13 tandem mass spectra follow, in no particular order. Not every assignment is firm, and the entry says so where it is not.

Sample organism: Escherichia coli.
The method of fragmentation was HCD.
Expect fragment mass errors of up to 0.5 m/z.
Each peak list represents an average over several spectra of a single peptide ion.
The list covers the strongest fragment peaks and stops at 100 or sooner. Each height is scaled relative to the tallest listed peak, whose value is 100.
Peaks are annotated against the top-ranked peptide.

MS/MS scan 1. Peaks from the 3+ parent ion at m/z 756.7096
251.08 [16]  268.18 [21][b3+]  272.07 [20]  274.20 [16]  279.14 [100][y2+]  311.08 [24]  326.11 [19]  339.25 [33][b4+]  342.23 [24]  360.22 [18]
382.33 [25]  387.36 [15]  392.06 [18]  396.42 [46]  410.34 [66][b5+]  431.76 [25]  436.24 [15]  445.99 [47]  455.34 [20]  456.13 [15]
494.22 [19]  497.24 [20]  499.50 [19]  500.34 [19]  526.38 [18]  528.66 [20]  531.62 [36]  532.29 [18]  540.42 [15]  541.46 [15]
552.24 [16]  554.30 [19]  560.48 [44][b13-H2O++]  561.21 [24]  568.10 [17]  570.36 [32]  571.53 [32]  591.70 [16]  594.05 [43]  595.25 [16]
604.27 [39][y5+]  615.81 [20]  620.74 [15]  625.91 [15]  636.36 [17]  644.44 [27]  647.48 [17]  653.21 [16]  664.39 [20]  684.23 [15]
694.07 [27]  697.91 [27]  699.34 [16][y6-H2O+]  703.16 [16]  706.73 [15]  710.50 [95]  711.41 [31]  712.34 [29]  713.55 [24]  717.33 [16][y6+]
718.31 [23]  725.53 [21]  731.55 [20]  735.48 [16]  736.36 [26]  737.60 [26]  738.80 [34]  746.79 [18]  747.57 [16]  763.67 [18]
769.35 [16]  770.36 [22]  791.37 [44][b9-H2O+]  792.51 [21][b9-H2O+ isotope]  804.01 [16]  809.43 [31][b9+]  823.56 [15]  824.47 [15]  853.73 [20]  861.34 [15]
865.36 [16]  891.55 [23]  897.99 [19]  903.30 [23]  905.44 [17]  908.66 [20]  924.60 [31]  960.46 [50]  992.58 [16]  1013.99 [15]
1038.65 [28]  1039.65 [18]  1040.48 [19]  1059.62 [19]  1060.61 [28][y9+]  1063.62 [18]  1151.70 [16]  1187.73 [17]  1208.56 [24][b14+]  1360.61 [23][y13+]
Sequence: APVAAPSQSVATGAVN(+0.98)EIHTSPY (confidence 99%)

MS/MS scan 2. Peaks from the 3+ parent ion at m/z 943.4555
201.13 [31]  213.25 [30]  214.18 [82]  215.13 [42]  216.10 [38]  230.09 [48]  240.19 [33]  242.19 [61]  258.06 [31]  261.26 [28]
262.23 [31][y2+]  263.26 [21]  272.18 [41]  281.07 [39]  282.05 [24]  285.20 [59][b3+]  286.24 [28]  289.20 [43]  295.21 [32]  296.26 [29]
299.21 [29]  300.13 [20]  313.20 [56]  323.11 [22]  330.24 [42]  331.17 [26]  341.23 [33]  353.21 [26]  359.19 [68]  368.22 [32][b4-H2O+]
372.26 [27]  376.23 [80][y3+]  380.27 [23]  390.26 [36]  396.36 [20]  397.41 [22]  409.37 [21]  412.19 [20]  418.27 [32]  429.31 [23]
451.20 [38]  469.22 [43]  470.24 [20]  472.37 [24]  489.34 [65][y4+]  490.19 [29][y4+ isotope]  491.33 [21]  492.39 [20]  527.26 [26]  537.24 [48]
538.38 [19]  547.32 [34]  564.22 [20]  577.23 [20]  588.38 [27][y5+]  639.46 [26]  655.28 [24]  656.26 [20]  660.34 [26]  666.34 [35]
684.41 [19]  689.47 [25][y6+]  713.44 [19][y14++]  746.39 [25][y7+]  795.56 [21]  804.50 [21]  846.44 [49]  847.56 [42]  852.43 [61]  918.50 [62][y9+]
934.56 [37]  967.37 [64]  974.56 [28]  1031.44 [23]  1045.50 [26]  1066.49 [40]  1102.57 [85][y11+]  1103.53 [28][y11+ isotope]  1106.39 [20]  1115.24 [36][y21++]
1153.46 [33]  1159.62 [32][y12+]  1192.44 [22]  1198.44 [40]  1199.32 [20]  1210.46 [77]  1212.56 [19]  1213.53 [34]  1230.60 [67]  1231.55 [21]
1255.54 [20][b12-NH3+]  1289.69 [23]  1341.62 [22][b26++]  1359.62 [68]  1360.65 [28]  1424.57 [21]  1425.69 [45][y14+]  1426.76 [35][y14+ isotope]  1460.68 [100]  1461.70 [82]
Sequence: AVNTTLN(+0.98)GGEQWMHEGAIATGTVINDK (confidence 99%)

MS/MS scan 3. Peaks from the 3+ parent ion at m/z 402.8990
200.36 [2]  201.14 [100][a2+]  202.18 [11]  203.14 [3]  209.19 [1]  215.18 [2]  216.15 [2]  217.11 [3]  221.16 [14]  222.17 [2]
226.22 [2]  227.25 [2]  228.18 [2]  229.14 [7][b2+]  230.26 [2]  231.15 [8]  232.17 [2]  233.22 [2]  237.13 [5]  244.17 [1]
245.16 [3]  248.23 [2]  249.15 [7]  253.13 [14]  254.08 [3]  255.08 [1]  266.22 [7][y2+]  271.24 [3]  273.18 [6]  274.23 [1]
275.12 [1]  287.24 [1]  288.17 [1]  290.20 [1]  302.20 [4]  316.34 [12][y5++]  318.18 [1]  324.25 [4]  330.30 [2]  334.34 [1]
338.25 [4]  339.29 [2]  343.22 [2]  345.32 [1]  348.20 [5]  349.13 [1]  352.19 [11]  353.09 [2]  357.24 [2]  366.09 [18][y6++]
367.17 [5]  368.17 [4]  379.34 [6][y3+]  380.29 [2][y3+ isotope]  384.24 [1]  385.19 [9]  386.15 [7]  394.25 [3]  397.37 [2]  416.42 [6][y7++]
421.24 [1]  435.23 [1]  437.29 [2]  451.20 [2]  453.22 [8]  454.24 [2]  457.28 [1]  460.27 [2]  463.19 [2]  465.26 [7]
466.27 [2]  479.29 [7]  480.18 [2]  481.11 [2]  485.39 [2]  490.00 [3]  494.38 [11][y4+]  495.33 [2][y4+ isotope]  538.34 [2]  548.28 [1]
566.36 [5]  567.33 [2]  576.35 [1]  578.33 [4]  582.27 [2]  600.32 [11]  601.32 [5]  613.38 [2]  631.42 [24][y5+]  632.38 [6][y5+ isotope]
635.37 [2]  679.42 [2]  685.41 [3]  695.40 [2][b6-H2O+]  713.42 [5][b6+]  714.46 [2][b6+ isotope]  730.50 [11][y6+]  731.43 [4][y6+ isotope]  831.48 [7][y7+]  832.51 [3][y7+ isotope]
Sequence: DIFTVHDIL(+6.02)K (confidence 99%)

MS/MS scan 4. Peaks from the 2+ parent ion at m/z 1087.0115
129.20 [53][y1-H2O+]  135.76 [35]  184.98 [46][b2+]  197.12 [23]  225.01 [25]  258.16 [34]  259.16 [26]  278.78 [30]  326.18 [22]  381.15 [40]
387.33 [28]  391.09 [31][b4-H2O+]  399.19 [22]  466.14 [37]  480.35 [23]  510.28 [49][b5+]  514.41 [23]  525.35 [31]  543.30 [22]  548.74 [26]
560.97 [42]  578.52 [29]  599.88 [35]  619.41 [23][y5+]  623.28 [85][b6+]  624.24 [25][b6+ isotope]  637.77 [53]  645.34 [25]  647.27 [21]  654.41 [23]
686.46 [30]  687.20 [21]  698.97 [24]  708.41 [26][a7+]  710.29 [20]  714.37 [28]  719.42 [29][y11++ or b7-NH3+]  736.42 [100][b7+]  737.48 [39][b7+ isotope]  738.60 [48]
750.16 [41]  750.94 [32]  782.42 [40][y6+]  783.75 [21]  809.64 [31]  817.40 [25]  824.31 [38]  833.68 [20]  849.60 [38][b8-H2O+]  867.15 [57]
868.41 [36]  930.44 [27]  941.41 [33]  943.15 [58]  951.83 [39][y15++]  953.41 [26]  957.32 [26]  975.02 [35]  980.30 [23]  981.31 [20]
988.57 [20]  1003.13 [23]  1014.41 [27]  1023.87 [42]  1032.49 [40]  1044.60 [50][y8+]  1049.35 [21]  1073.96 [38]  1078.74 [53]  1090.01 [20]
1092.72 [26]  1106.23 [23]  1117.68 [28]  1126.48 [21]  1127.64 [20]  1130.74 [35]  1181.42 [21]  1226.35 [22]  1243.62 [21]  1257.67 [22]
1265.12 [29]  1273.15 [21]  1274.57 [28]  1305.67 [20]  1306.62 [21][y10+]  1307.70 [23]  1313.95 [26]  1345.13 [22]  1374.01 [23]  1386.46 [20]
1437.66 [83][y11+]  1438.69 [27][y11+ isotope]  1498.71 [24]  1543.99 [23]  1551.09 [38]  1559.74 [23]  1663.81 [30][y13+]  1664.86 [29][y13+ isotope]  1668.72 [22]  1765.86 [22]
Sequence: ALSHTLLMFDN(+0.98)FYDVEEK (confidence 99%)

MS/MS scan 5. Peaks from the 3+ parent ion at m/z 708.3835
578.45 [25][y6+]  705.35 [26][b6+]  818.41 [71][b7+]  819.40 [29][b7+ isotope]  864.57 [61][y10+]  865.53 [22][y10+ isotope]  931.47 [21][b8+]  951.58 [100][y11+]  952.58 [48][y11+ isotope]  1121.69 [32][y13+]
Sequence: LM(+15.99)EEEGILAGISSGAAVAAAL(+6.02)K (confidence 90%)

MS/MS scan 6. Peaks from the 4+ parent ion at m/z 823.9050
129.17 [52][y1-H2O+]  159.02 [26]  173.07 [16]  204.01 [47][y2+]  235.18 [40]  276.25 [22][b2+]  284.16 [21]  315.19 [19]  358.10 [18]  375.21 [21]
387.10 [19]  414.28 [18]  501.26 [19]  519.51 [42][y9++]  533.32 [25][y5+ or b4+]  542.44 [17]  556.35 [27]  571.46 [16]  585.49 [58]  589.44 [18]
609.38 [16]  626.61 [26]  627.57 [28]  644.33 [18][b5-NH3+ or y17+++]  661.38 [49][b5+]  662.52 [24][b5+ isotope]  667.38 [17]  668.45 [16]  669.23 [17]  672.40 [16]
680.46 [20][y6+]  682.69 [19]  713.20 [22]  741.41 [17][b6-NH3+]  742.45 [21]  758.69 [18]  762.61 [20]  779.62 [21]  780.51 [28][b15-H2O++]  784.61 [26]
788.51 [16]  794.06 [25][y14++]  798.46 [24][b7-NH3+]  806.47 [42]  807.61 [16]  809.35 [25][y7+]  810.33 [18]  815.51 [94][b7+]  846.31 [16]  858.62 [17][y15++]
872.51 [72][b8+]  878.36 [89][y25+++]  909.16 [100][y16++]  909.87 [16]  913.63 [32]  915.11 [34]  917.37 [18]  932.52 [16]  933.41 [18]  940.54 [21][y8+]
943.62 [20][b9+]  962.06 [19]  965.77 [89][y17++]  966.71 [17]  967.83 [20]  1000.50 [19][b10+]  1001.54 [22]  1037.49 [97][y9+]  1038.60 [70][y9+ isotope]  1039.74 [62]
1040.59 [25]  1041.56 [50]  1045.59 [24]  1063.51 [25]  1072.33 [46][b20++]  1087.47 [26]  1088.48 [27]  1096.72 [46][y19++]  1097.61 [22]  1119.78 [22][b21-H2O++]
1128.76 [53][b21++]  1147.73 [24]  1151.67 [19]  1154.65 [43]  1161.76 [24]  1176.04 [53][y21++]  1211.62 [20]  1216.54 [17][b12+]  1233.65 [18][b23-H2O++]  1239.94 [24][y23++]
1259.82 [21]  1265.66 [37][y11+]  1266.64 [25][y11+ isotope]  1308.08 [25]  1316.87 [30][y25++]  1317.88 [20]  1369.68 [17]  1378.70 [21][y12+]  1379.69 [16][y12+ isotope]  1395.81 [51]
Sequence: FKAWQPGGAGTDFLTEAHLDLPMEFESIGK (confidence 99%)

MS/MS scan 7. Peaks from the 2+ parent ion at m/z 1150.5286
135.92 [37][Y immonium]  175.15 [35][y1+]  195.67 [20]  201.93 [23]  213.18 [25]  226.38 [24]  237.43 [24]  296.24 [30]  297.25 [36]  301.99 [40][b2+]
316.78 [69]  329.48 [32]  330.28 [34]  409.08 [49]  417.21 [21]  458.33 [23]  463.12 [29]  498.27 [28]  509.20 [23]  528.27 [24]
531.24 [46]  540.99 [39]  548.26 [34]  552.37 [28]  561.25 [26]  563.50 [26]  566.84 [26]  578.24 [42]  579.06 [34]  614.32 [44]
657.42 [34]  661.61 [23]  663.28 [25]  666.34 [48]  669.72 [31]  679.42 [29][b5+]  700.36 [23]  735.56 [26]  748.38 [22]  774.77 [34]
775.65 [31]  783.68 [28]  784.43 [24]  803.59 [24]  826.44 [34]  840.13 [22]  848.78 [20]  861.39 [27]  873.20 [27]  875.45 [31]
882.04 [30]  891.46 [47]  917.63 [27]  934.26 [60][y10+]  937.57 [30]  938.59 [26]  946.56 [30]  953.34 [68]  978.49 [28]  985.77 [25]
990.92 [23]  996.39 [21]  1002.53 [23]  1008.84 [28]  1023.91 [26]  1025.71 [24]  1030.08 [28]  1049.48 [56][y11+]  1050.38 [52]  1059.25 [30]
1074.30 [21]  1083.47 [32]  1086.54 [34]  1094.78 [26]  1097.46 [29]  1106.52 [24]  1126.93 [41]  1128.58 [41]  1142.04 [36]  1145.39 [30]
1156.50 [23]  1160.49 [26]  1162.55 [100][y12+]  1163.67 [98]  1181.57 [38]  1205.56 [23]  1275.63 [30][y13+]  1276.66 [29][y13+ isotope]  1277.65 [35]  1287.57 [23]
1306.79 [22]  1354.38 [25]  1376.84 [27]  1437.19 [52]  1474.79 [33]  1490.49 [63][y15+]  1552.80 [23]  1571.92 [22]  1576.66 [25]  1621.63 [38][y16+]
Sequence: DWYTLMNTIIN(+0.98)GSASEADAAR (confidence 99%)

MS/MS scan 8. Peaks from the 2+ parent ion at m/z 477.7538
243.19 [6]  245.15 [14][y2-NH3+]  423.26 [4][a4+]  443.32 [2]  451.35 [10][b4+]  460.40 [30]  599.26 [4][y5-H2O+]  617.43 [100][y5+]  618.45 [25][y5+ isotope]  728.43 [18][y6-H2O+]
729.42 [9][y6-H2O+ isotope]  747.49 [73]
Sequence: AHEILESR (confidence 90%)

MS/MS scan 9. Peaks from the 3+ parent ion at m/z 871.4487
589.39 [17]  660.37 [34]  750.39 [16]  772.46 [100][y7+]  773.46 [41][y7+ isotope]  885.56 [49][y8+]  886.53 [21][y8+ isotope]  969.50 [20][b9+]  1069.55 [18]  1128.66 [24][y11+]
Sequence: GYVLENGHVVLSDTGDALLANEAVR (confidence 60%); else other (confidence 40%)

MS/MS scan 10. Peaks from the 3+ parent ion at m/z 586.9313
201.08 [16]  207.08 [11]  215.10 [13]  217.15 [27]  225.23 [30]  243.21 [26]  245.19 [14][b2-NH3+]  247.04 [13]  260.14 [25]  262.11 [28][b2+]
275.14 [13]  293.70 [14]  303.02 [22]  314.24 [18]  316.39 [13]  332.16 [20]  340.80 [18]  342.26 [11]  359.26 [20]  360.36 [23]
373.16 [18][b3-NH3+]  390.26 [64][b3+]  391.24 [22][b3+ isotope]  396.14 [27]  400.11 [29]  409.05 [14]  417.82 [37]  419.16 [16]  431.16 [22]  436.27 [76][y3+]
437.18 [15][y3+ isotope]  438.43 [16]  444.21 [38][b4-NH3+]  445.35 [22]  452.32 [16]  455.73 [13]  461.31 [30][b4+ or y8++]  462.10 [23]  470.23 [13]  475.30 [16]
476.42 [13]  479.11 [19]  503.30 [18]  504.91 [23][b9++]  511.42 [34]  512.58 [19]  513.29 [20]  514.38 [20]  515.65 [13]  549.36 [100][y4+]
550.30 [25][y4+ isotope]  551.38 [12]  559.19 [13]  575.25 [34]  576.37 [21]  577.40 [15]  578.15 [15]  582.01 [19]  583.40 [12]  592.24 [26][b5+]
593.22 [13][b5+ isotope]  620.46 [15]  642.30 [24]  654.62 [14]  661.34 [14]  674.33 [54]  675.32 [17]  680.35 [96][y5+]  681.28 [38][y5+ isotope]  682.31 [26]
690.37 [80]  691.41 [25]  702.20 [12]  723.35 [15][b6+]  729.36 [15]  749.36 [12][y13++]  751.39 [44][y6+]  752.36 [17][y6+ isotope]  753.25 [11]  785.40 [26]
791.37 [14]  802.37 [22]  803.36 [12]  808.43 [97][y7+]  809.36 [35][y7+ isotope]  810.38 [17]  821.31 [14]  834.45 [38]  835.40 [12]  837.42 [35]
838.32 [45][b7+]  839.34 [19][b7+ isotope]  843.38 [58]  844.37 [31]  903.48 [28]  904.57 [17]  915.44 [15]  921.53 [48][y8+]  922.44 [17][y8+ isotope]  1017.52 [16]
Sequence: FNQAMMDLGAMIC(+57.02)TR (confidence 99%)

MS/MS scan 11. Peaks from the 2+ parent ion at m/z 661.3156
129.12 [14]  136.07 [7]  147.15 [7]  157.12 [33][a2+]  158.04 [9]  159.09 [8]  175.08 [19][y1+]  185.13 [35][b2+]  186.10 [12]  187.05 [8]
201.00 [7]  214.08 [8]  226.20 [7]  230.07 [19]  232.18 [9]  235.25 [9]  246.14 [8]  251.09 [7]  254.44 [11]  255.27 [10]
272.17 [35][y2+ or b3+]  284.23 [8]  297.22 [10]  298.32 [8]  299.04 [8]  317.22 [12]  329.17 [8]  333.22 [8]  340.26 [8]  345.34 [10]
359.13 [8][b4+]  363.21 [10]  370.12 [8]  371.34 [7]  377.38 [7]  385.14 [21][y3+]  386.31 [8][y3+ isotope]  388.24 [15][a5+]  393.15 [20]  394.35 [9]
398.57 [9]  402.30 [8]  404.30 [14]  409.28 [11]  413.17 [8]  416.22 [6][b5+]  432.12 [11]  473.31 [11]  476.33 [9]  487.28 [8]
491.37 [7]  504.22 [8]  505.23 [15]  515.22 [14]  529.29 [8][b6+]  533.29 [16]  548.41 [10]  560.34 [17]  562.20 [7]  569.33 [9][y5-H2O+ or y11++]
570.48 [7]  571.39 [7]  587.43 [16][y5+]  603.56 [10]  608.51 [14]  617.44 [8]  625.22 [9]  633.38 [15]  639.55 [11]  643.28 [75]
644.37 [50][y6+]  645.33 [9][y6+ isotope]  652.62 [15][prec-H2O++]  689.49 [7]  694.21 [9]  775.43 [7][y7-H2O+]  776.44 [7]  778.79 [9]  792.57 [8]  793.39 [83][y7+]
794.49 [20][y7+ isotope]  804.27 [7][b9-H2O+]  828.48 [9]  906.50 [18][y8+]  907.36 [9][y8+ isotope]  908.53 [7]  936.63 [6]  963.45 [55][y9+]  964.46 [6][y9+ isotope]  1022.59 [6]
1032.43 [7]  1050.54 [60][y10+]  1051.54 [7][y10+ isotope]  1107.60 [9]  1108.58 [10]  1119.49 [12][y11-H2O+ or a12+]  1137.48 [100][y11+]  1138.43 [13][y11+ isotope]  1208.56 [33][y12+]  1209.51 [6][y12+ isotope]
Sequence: IASSGLC(+45.99)GSDLPR (confidence 99%)

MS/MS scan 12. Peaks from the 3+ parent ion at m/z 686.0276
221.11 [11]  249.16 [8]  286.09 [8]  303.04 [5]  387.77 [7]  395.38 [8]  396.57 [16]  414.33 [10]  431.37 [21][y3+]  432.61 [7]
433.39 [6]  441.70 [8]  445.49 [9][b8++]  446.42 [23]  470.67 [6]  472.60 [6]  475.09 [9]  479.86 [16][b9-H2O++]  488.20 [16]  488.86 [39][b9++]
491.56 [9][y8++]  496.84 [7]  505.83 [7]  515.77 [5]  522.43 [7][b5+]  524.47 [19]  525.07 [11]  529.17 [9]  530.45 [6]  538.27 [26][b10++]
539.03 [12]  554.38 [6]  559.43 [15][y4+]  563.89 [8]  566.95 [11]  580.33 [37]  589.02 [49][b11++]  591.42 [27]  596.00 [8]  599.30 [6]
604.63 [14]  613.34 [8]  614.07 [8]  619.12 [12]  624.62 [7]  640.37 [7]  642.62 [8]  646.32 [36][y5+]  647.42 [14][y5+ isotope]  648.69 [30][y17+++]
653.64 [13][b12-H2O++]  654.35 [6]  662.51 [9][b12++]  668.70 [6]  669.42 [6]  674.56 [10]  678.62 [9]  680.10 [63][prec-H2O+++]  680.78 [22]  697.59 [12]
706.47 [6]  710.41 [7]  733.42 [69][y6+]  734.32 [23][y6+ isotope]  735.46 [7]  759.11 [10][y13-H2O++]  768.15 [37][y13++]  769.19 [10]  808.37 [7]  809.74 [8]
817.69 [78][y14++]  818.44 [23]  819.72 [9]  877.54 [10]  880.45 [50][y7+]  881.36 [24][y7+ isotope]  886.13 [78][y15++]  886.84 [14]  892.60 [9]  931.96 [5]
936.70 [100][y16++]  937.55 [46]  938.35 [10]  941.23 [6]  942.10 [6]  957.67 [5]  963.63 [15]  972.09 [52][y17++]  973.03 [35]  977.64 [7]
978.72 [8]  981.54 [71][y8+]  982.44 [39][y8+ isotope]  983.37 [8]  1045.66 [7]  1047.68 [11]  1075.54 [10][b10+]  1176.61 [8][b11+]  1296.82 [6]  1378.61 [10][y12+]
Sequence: IATHVRPNSVTFSSQQQR (confidence 99%)

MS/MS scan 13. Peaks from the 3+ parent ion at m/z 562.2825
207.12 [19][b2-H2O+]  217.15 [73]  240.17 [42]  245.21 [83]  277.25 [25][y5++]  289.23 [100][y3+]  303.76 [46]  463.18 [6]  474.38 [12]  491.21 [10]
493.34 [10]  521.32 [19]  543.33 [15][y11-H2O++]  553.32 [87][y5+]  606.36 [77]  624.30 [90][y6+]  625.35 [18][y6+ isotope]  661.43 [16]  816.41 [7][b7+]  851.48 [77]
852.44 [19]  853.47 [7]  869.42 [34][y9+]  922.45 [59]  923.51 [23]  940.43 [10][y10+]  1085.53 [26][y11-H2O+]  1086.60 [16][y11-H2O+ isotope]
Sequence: E(-18.01)IPFLYASSAATYGGR (confidence 90%)